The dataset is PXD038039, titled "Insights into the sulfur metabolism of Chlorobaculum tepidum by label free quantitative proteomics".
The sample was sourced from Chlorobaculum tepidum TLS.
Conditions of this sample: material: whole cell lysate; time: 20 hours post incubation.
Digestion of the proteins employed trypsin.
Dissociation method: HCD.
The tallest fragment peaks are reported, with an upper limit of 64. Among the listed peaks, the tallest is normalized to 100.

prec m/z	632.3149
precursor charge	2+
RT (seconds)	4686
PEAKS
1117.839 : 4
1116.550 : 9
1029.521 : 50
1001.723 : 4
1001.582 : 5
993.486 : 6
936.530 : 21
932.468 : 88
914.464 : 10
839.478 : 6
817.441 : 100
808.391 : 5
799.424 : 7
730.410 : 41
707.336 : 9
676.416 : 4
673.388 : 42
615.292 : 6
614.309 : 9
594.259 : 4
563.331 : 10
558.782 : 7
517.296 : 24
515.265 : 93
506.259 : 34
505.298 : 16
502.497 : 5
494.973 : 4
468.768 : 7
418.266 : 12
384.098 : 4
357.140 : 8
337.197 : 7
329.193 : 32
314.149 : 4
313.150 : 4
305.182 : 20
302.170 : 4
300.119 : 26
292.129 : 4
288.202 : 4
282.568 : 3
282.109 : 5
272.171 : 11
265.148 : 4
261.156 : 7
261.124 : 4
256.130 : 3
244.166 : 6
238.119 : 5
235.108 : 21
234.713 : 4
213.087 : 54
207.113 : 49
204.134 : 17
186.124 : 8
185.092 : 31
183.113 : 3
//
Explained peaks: y2 (204.134), y3 (305.182), y4 (418.266), y5 (505.298), y7 (673.388), y7++ (337.197), y8 (730.410), y9 (817.441), y10 (932.468), y11 (1029.521), y11++ (515.265), y12 (1116.550), y12++ (558.782), b2 (235.108), y2-H2O (186.124), y9-H2O (799.424), y10-H2O (914.464), y11-H2O++ (506.259), b3-H2O (314.149), a2 (207.113), internal SP (185.092), internal PD (213.087), internal PAS-H2O (238.119), internal PAS (256.130), internal SPD-H2O (282.109), internal SPD (300.119), internal SLT (302.170), internal SGPA (313.150), internal PDSG (357.140)
Peptide call: FSPDSGPASLTGK
Certainty: 99%
Chemical formula: C55H86N14O20; Calculated monoisotopic mass: 1262.6143 Da; Cleavages seen: 10 of 12; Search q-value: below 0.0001; Order not shown by the fragments: P7-A8, G12-K13